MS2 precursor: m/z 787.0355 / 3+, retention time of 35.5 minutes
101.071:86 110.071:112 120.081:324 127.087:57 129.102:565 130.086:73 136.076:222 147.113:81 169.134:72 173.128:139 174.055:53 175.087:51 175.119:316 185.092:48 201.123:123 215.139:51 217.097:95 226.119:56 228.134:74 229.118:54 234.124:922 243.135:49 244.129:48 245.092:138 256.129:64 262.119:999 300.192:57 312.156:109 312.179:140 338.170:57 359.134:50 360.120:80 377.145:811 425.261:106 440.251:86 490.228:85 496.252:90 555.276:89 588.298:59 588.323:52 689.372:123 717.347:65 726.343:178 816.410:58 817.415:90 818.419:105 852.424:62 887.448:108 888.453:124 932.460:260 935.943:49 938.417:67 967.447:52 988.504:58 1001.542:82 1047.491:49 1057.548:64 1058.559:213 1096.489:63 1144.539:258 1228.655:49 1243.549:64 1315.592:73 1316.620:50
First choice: NFDLPVDKDGNPDNETYLHR [99%]
Elemental formula: C102H151N29O36
Precursor error: -1.3 ppm
Matched intensity: 63%
Observed mass: 2358.085 Da
Stretches of unproven order: N1-F2, P5-D9, G10-N11
Fragment matches: imm H (110.071), imm F (120.081), imm Y (136.076), y1 (175.119), internal-DL-28 (201.123), internal-DL (229.118), a2 (234.124), internal-DK (244.129), b2-17 (245.092), b2 (262.119), internal-PVD (312.156), y2 (312.179), b3-18 (359.134), b3-17 (360.120), b3 (377.145), y3 (425.261), internal-PVDK (440.251), b4 (490.228), internal-PVDKD (555.276), y4 (588.323), y5 (689.372), y6 (818.419), y7 (932.460), y8 (1047.491), y9 (1144.539), y11 (1315.592)

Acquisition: Organism: Homo sapiens. Recorded for this sample: clinical group: histologically normal; time: adult; material: B cells; extract: basic reversed-phase peptide fractionation; method: basic reversed-phase fractionation, LTQ Orbitrap Velos; fraction: 32. MS/MS fragmentation: HCD.